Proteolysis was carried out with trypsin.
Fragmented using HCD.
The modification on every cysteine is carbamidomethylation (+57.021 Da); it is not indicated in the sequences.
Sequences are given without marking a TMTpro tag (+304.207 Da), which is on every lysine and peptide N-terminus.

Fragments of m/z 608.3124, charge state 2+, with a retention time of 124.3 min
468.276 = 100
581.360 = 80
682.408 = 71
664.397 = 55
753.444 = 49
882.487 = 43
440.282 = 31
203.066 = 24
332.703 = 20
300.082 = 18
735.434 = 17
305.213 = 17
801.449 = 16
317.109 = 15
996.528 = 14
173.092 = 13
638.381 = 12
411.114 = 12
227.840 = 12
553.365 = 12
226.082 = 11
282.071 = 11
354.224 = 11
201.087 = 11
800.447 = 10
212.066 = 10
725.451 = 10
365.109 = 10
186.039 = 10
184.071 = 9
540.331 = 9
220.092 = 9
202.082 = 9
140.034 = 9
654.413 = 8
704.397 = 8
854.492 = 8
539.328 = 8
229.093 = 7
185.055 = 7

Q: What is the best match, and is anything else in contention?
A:
1) YLTAENNS (99%)

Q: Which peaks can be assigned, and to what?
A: 173.092 = internal-TA, 201.087 = internal-AE, 202.082 = y2-H2O, 203.066 = y2-NH3, 220.092 = y2, 229.093 = internal-NN, 305.213 = whole tag, 317.109 = y3-NH3, 440.282 = a1, 468.276 = b1, 553.365 = a2, 581.360 = b2, 654.413 = a3, 664.397 = b3-H2O, 682.408 = b3, 725.451 = a4, 735.434 = b4-H2O, 753.444 = b4, 854.492 = a5, 882.487 = b5, 996.528 = b6

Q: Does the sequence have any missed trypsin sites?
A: None were missed.

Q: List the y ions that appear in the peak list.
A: y2.